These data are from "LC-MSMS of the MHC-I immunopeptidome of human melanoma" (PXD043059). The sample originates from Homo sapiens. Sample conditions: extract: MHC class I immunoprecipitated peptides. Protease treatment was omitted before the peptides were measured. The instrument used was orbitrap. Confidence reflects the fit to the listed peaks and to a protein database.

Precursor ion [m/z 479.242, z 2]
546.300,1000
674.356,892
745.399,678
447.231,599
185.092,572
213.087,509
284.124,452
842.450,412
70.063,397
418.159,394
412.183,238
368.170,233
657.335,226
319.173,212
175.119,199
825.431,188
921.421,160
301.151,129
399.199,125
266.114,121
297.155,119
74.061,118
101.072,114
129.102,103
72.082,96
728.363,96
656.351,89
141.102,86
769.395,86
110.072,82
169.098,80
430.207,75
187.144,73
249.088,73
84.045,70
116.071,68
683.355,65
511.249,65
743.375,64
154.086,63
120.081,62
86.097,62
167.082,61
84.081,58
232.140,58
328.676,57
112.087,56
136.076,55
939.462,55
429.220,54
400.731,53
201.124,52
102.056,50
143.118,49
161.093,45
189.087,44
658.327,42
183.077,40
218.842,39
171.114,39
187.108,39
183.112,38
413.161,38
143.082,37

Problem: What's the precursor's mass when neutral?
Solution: 956.469 Da, calculated as (m/z − 1.00728) × 2.

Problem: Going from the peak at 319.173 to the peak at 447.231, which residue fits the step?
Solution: Observed difference: 128.058. Matching residue: glutamine (Q). Residue mass: 128.059.

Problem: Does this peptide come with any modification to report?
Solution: None to report.

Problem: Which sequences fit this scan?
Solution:
1) DPAQVQSGR	99%

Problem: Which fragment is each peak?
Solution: 72.082 imm. V; 84.045 imm. Q-NH3; 101.072 imm. Q; 112.087 imm. R-NH3; 141.102 int PA-CO; 169.098 int PA; 175.119 y1; 185.092 a2; 213.087 b2; 232.140 y2; 266.114 b3-H2O; 284.124 b3; 297.155 int PAQ; 319.173 y3; 328.676 y6-H2O 2+; 412.183 b4; 429.220 y4-H2O; 430.207 y4-NH3; 447.231 y4; 511.249 b5; 546.300 y5; 656.351 y6-H2O; 657.335 y6-NH3; 674.356 y6; 728.363 y7-NH3; 745.399 y7; 842.450 y8

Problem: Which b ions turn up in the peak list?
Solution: b2, b3, b4 and b5.